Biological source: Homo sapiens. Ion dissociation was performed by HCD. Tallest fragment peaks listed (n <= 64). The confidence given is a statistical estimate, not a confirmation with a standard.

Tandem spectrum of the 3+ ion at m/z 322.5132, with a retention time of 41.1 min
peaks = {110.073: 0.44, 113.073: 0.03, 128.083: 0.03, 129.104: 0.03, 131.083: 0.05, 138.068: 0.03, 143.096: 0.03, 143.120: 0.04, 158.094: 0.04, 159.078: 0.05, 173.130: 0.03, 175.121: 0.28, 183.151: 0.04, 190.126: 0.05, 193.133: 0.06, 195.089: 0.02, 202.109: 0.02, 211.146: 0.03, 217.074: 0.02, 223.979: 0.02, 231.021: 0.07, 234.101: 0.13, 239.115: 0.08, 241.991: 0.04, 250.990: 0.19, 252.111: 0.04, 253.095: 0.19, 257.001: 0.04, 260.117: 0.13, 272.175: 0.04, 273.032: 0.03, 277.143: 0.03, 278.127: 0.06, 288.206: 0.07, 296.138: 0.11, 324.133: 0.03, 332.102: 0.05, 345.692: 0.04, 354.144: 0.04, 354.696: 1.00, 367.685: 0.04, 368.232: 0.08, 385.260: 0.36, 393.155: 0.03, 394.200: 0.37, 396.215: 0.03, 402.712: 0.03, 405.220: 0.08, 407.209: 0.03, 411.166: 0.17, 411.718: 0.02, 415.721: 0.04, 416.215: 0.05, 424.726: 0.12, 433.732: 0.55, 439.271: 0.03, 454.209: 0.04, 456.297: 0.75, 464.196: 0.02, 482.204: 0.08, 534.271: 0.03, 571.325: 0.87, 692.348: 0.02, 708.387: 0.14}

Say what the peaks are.
110.073 H immonium | 129.104 a2 | 131.083 int. GT-CO | 158.094 y1-NH3 | 159.078 int. GT | 175.121 y1 | 183.151 int. PI-CO | 193.133 y3^2 | 211.146 int. PI | 239.115 int. TH | 253.095 int. HD | 278.127 int. GTH-H2O | 288.206 y2 | 296.138 int. GTH | 324.133 int. HDA | 345.692 y6-H2O^2 | 354.144 int. THD | 354.696 y6^2 | 368.232 y3-NH3 | 385.260 y3 | 396.215 y7-H2O^2 | 405.220 y7^2 | 411.166 int. GTHD | 424.726 y8-H2O^2 | 433.732 y8^2 | 439.271 y4-NH3 | 456.297 y4 | 571.325 y5 | 708.387 y6

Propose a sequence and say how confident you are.
VGTHDAPIR (99%)

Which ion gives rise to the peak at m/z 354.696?
At m/z 354.696 the ion is y6^2, which denotes the last 6 residues (HDAPIR), charge 2+.

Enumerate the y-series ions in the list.
y1, y2, y3, y4, y5, y6, y7 and y8.